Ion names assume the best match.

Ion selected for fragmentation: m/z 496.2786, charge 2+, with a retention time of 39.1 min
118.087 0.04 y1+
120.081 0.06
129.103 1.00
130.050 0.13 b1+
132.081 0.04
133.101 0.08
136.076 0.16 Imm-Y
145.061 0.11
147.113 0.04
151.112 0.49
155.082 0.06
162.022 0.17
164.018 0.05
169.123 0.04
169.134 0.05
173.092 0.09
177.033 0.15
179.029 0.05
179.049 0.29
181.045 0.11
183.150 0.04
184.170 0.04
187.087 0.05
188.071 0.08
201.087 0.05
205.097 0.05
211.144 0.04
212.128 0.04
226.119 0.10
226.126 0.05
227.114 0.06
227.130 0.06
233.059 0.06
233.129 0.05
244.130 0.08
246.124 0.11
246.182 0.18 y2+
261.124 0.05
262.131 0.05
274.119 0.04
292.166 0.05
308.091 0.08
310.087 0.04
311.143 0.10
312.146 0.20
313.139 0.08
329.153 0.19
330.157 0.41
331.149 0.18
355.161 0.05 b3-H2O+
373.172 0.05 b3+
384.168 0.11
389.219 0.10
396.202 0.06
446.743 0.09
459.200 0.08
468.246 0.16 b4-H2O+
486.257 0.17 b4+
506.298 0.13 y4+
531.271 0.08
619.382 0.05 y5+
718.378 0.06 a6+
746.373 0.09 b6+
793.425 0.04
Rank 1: [Acetyl]-SDKLPYKV
Confidence: 0.99
Mods: acetylation on the N-terminus
Calculated mass: 990.5386 Da
Bond coverage: 5 of 7
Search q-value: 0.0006
Residues the ladder does not order: D2-K3, P5-Y6

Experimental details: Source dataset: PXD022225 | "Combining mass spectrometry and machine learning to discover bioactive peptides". Source organism: Mus musculus. Proteolytic digestion was not part of the sample preparation. These are HCD spectra.